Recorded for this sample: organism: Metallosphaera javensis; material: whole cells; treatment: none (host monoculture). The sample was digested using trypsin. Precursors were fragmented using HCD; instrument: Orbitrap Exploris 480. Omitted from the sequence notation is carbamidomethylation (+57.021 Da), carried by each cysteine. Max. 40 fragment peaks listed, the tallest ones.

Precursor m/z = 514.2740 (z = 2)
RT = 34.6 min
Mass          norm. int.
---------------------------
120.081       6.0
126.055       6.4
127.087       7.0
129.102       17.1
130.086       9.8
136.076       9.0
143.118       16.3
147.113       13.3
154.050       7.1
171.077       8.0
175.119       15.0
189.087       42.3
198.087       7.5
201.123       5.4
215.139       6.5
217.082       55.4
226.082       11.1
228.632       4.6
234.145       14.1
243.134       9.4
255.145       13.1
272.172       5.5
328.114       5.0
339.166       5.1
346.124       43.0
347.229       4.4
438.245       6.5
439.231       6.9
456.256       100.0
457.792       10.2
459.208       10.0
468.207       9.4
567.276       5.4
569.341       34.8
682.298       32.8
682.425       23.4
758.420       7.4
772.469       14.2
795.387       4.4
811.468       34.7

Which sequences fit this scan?
SEELLPSPR, probability 99%

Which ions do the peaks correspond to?
456.256 [y4]; 217.082 [b2]; 346.124 [b3]; 189.087 [a2]; 569.341 [y5]; 811.468 [y7]; 682.425 [y6]; 175.119 [y1]; 255.145 [y2-NH3]; 459.208 [b4]; 243.134 [EL internal]; 439.231 [y4-NH3]; 215.139 [EL-CO internal]; 438.245 [y4-H2O]; 272.172 [y2]; 328.114 [b3-H2O]; 228.632 [y4 2+]

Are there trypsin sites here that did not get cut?
There are none.